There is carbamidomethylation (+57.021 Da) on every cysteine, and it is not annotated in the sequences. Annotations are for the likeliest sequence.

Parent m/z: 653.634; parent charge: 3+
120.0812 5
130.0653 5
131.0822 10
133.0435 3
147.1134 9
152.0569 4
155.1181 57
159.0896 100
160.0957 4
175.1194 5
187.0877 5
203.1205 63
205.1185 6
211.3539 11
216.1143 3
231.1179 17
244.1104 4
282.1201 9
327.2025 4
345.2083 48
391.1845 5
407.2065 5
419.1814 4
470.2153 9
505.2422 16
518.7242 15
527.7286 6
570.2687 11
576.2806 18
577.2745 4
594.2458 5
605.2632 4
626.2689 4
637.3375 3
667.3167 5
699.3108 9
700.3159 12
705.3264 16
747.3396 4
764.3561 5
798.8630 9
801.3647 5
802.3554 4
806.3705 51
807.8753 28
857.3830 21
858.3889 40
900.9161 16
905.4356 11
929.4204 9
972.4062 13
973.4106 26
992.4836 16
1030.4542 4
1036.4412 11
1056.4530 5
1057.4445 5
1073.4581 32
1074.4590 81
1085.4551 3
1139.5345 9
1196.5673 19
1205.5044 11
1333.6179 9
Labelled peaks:
147.1134: y1
345.2083: y3
505.2422: y4
576.2806: y5
705.3264: y6
806.3705: y7
905.4356: y8
992.4836: y9
1139.5345: y10
570.2687: y10^2
1196.5673: y11
1333.6179: y12
667.3167: y12^2
764.3561: y14^2
807.8753: y15^2
900.9161: y16^2
929.4204: y17^2
626.2689: b6
527.7286: b10^2
327.2025: y3-H2O
798.8630: y15-H2O^2
1036.4412: b10-H2O
518.7242: b10-H2O^2
131.0822: a2
216.1143: GW-CO internal
244.1104: GW internal
282.1201: SGH internal
419.1814: SGHH internal
120.0812: immonium F
133.0435: immonium C(cam)
159.0896: immonium W
Top hit: TGWSGHHGFSVTEACPTK
Reliability: near certain
PTMs: only the fixed ones
Theoretical neutral mass: 1957.8741 Da
Bonds covered: 15 of 17
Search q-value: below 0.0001
Protein's organism: Brucella abortus
Precursor neutral mass: 1957.880 Da
Residues whose order the peaks leave open: G5-H6, P16-T17

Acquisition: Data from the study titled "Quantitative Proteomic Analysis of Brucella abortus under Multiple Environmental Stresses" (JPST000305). Origin (species): Brucella abortus. Proteins were subjected to digestion with trypsin. The mass spectrometer was Q Exactive.